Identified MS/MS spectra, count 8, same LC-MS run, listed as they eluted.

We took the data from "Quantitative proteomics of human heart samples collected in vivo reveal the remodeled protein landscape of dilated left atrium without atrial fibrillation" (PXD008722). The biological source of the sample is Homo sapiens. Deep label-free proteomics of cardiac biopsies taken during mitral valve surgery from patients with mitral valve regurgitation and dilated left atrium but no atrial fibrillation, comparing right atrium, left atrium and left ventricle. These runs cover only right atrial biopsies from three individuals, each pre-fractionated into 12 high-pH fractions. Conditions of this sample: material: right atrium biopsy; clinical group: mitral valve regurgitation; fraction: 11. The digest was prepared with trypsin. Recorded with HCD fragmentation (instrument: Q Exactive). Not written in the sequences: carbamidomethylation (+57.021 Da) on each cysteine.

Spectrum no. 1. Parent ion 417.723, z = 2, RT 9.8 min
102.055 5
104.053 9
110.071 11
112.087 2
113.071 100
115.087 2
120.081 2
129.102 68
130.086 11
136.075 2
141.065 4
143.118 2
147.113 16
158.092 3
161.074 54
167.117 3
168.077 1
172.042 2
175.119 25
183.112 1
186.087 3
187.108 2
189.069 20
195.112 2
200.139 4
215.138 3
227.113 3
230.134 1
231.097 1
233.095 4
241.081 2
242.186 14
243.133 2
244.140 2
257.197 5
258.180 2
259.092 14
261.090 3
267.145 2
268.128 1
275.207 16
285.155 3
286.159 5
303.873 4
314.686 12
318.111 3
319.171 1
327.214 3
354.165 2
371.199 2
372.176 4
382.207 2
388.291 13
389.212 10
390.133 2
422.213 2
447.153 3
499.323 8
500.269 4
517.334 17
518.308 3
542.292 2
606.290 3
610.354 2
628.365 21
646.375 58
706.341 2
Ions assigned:
  102.06 imm. E
  104.05 imm. M
  129.10 y1-H2O
  130.09 y1-NH3
  147.11 y1
  161.07 a2
  189.07 b2
  215.14 int(EL-CO)
  231.10 int(EE-CO)
  233.10 int(ME-CO)
  241.08 int(EE-H2O)
  242.19 int(LK)
  243.13 int(EL)
  257.20 y2-H2O
  258.18 y2-NH3
  259.09 int(EE)
  261.09 int(ME)
  275.21 y2
  314.69 y5-H2O++
  318.11 b3
  354.17 int(EEL-H2O)
  372.18 int(EEL)
  388.29 y3
  389.21 y6++
  390.13 int(MEE)
  447.15 b4
  499.32 y4-H2O
  500.27 int(EELK)
  517.33 y4
  628.37 y5-H2O
  646.38 y5
Peptide call: GMEELKK, probability 99%
Calculated monoisotopic mass: 833.4317 Da
Cleavages seen: 6 of 6
Stretches of unproven order: none

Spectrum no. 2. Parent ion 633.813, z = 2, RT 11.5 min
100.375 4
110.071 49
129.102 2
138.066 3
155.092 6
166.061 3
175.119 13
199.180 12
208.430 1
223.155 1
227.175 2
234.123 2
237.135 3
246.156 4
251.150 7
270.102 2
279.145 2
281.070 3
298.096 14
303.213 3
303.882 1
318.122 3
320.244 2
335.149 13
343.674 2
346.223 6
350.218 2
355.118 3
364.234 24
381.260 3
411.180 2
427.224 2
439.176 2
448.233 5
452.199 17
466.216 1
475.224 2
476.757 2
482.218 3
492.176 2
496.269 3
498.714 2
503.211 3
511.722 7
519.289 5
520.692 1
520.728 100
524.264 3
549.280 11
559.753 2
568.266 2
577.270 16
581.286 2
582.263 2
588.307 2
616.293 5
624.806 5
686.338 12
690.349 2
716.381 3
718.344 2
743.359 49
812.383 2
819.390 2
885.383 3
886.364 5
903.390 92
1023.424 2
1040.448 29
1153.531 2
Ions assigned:
  110.07 imm. H
  175.12 y1
  199.18 a2
  223.16 int(LH-CO)
  227.18 b2
  251.15 int(LH)
  270.10 int(HC-CO)
  298.10 int(HC)
  318.12 y2-NH3
  335.15 y2
  343.67 y5++
  346.22 b3-H2O
  355.12 int(HCG)
  364.23 b3
  411.18 int(LHC)
  448.23 y3
  452.20 y7++
  492.18 int(HCGH)
  496.27 a4
  511.72 y8-H2O++
  520.73 y8++
  524.26 b4
  549.28 y4
  568.27 y9-H2O++
  577.27 y9++
  581.29 b5
  624.81 precursor-H2O++
  686.34 y5
  690.35 a6
  718.34 b6
  743.36 y6
  819.39 b7
  885.38 y7-H2O
  886.36 y7-NH3
  903.39 y7
  1023.42 y8-NH3
  1040.45 y8
  1153.53 y9
Peptide call: LLHCGHTICR, probability 99%
Calculated monoisotopic mass: 1265.6121 Da
Cleavages seen: 9 of 9
Stretches of unproven order: none

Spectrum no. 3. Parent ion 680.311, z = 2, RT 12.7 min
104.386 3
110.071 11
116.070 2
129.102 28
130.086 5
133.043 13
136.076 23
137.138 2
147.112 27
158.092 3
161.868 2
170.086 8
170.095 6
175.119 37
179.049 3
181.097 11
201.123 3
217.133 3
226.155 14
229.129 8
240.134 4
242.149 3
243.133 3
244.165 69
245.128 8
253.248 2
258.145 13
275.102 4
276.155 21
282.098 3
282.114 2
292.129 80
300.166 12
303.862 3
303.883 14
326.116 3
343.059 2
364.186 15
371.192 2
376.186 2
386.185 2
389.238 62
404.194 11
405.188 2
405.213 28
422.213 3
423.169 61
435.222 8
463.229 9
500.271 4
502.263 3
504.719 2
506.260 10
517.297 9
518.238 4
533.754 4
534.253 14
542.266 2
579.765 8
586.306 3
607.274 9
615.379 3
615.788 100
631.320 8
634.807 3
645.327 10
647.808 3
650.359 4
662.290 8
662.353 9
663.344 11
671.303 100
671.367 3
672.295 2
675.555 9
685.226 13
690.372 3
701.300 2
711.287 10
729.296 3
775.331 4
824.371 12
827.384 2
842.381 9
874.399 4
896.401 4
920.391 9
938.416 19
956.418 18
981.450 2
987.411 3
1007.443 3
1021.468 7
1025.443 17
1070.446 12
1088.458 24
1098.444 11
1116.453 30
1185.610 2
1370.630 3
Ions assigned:
  129.10 y1-H2O
  130.09 y1-NH3
  133.04 imm. C(cam)
  147.11 y1
  226.16 y2-H2O
  244.17 y2
  386.19 y3-H2O
  404.19 y3
  422.21 b4-H2O
  518.24 y4
  607.27 y10-NH3++
  615.79 y10++
  631.32 y5
  671.30 precursor-H2O++
  701.30 a6
  711.29 b6-H2O
  729.30 b6
  824.37 b7-H2O
  842.38 b7
  920.39 y7
  938.42 b8-H2O
  956.42 b8
  1088.46 a9
  1098.44 b9-H2O
  1116.45 b9
Peptide call: EPGRCELNCPK, probability 99%
Calculated monoisotopic mass: 1358.6071 Da
Cleavages seen: 7 of 10
Stretches of unproven order: P2-R4, C5-E6

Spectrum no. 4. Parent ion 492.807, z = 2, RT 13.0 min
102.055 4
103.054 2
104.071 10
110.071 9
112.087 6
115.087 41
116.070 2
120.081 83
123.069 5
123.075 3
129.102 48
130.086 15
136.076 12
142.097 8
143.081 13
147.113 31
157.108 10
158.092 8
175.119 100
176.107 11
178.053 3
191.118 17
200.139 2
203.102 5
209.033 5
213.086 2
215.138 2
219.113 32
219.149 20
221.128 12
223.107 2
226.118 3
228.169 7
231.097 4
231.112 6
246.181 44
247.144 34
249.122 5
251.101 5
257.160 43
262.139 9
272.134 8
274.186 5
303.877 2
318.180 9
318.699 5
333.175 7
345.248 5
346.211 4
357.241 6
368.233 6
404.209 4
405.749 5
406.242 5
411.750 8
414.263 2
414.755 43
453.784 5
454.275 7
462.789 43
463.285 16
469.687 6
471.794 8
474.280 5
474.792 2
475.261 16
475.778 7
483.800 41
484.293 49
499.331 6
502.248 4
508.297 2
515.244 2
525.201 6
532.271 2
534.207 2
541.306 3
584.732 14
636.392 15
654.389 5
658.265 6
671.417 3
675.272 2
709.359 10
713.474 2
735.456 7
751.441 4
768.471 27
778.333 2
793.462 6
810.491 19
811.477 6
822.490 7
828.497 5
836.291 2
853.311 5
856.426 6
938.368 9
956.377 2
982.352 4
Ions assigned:
  112.09 imm. R-NH3
  157.11 y1-H2O
  158.09 y1-NH3
  175.12 y1
  272.13 b2
  357.24 y6++
  405.75 b7++
  406.24 y7-NH3++
  414.76 y7++
  483.80 precursor-H2O++
  484.29 precursor-NH3++
  541.31 b5
  654.39 b6
  713.47 y6
  793.46 b7-NH3
  810.49 b7
  811.48 y7-NH3
  828.50 y7
Peptide call: RDLGVIRR, probability 85%
Calculated monoisotopic mass: 983.5988 Da
Cleavages seen: 5 of 7
Stretches of unproven order: L3-V5

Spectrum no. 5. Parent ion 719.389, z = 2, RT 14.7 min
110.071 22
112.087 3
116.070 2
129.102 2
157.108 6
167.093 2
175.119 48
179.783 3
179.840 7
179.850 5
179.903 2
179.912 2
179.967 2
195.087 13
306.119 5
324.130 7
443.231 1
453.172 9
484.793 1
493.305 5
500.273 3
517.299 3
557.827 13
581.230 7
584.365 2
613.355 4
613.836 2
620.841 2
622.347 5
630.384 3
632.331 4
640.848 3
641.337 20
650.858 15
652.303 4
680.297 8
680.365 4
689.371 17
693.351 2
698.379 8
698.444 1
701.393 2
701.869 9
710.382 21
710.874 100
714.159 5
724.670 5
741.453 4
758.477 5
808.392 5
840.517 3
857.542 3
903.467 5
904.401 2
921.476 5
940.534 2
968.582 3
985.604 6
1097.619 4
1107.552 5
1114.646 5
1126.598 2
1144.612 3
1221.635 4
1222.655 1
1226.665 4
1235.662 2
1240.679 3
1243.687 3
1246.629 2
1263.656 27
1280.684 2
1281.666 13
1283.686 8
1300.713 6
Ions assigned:
  110.07 imm. H
  112.09 imm. R-NH3
  157.11 y1-H2O
  167.09 a2
  175.12 y1
  195.09 b2
  306.12 b3-H2O
  324.13 b3
  453.17 b4
  484.79 y7-NH3++
  493.31 y7++
  500.27 y3-NH3
  517.30 y3
  557.83 y8++
  581.23 b5
  584.37 int(KIWR)
  613.36 y4-NH3
  613.84 y9-NH3++
  622.35 y9++
  630.38 y4
  632.33 b10++
  650.86 y10++
  652.30 a6
  680.30 b6
  710.38 precursor-H2O++
  710.87 precursor-NH3++
  741.45 y5-NH3
  758.48 y5
  808.39 b7
  840.52 y6-NH3
  857.54 y6
  903.47 b8-H2O
  921.48 b8
  968.58 y7-NH3
  985.60 y7
  1097.62 y8-NH3
  1107.55 b9
  1114.65 y8
  1226.67 y9-NH3
  1235.66 a10
  1243.69 y9
  1246.63 b10-NH3
  1263.66 b10
  1283.69 y10-NH3
  1300.71 y10
Peptide call: HGEEQVKIWRR, probability 99%
Calculated monoisotopic mass: 1436.7637 Da
Cleavages seen: 10 of 10
Stretches of unproven order: none

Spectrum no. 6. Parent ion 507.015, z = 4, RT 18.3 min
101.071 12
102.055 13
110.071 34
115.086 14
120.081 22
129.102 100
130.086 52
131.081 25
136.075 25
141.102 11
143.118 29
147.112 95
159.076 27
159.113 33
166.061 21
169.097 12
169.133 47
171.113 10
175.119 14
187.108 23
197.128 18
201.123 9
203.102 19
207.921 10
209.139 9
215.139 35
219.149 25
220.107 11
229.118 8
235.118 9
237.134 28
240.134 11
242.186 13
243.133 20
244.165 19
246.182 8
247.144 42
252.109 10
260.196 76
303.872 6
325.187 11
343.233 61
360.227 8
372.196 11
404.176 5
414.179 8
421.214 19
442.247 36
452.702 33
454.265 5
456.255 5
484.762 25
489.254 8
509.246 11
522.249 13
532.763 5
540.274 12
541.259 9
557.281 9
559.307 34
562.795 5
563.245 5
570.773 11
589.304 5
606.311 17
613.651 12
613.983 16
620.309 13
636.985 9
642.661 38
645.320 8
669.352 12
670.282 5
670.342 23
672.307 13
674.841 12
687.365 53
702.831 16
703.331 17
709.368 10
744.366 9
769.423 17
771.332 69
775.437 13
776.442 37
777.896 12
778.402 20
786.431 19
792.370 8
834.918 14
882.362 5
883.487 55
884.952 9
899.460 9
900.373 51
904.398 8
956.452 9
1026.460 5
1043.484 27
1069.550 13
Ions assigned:
  101.07 imm. Q
  102.06 imm. E
  110.07 imm. H
  129.10 y1-H2O
  130.09 y1-NH3
  136.08 imm. Y
  147.11 y1
  159.11 a2
  169.10 b2-H2O
  187.11 b2
  240.13 b3-H2O
  246.18 y2
  325.19 int(PVQ)
  343.23 y3
  442.25 y8++
  454.27 y4-H2O
  541.26 int(PVQSE)
  559.31 y5
  613.65 y17+++
  613.98 y17+++ isotope
  620.31 b12++
  642.66 y18+++
  669.35 y6-H2O
  670.34 y6-NH3
  687.37 y6
  709.37 y13++
  777.90 y14++
  778.40 y14++ isotope
  786.43 y7
  834.92 y15++
  883.49 y8
  1069.55 y10
Peptide call: VSAVNHYGKGEPVQSEPVK, probability 99%
Calculated monoisotopic mass: 2024.0327 Da
Cleavages seen: 13 of 18
Stretches of unproven order: A3-V4, Y7-K9, G10-E11, S15-E16

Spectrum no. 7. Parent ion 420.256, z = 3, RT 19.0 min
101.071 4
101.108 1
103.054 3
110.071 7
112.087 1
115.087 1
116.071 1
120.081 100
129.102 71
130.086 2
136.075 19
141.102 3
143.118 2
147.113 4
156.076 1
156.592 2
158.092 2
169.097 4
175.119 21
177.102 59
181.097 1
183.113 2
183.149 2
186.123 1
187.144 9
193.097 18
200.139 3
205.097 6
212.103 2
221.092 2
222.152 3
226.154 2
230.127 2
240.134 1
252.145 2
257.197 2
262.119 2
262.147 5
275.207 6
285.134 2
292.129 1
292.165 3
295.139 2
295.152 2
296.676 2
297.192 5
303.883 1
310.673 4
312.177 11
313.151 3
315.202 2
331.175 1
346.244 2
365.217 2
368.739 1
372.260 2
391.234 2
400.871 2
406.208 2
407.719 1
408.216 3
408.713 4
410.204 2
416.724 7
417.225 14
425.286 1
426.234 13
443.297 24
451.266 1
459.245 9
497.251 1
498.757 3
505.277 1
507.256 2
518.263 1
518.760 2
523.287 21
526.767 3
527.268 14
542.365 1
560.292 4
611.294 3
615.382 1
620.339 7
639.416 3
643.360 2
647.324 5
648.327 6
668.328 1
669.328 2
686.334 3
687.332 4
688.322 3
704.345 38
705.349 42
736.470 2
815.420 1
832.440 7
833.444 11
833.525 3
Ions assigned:
  101.07 imm. Q
  101.11 imm. K
  129.10 y1-H2O
  130.09 y1-NH3
  147.11 y1
  183.15 a2
  222.15 y4++
  257.20 y2-H2O
  275.21 y2
  346.24 y3
  368.74 y7++
  425.29 y4-H2O
  426.23 b4
  443.30 y4
  505.28 b5-H2O
  523.29 b5
  542.37 y5
  620.34 b6
  639.42 y6
  736.47 y7
  833.53 y8
Peptide call: IPSQPPPVPAKK, probability 90%
Calculated monoisotopic mass: 1257.7445 Da
Cleavages seen: 8 of 11
Stretches of unproven order: I1-Q4
Probably co-isolated: GFGYKGSTFHR/3 at m/z 419.54, with y1 175.12, b2 205.10, b3 262.12, y2 312.18, y3 459.25, y4 560.29, y5 647.32, y6 704.35, y7 832.44

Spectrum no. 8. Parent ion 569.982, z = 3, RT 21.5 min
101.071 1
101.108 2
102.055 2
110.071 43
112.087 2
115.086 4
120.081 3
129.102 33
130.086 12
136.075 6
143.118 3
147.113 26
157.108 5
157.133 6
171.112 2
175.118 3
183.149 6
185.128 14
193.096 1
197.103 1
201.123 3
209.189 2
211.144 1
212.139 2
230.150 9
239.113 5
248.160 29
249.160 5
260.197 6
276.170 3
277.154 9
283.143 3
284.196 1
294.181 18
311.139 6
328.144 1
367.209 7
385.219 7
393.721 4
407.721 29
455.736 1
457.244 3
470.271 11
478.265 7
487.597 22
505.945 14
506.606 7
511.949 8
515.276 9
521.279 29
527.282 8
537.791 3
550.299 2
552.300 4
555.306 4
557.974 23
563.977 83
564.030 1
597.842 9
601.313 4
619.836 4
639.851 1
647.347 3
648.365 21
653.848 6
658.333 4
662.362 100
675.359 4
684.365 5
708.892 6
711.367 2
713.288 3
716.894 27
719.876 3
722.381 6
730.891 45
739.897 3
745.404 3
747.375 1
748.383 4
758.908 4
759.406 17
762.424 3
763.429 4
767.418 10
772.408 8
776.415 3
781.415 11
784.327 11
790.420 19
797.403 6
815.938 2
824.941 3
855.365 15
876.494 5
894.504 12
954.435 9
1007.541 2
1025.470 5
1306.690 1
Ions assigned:
  101.11 imm. K
  102.06 imm. E
  110.07 imm. H
  112.09 imm. R-NH3
  129.10 y1-H2O
  130.09 y1-NH3
  143.12 int(LG-CO)
  147.11 y1
  157.13 int(IA-CO)
  171.11 int(LG)
  183.15 int(PI-CO)
  185.13 int(IA)
  211.14 int(PI)
  230.15 y2-H2O
  239.11 int(HT)
  248.16 y2
  284.20 int(ILG)
  367.21 y3-H2O
  385.22 y3
  407.72 b7++
  470.27 b4
  563.98 precursor-H2O+++
  597.84 b11++
  601.31 b5
  619.84 y11++
  647.35 int(PILGEH)
  653.85 b12-NH3++
  658.33 b6
  662.36 b12++
  684.37 y6
  711.37 y13-NH3++
  719.88 y13++
  722.38 b13-NH3++
  730.89 b13++
  767.42 y14-H2O++
  772.41 b14-H2O++
  776.42 y14++
  781.42 b14++
  797.40 b7-NH3
  876.49 y8-H2O
  894.50 y8
  1007.54 b9-NH3
  1306.69 b12-NH3
Peptide call: RIAEMGRPILGEHTK, probability 99%
Calculated monoisotopic mass: 1706.9250 Da
Cleavages seen: 11 of 14
Stretches of unproven order: A3-E4, P8-I9, L10-G11